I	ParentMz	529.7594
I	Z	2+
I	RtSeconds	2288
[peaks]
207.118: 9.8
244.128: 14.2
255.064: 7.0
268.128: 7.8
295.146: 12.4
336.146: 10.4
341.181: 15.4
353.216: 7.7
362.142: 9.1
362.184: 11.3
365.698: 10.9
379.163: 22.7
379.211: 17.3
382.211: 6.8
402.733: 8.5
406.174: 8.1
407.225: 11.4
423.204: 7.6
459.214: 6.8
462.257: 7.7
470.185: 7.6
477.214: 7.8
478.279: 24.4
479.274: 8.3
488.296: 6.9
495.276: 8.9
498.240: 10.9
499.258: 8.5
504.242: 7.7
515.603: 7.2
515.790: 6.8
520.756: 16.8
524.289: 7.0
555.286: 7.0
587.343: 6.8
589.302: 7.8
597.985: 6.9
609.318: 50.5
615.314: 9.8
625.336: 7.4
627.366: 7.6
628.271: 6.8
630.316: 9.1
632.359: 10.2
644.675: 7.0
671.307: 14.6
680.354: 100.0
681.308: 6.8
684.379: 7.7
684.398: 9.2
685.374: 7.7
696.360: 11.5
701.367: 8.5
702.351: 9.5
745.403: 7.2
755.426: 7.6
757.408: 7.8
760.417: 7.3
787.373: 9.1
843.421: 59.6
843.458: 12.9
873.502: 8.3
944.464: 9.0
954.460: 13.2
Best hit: NTYAMVGFR, very strong
PTMs: none | Chemical formula: C47H71N13O13S | Theoretical neutral mass: 1057.5015 Da | Precursor mass error: +2.6 ppm | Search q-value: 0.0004 | Residues the ladder does not order: G7-R9
Peak annotations:
b3-NH3	362.142
y3-NH3	362.184
b3	379.163
y3	379.211
y4	478.279
parent-H2O²⁺	520.756
y5	609.318
y6	680.354
y7	843.421
y8	944.464

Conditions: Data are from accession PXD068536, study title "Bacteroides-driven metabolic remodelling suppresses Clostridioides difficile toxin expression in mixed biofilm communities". The biological material was derived from Phocaeicola dorei CL02T00C15. For digestion, trypsin was used. Instrument = timsTOF Pro.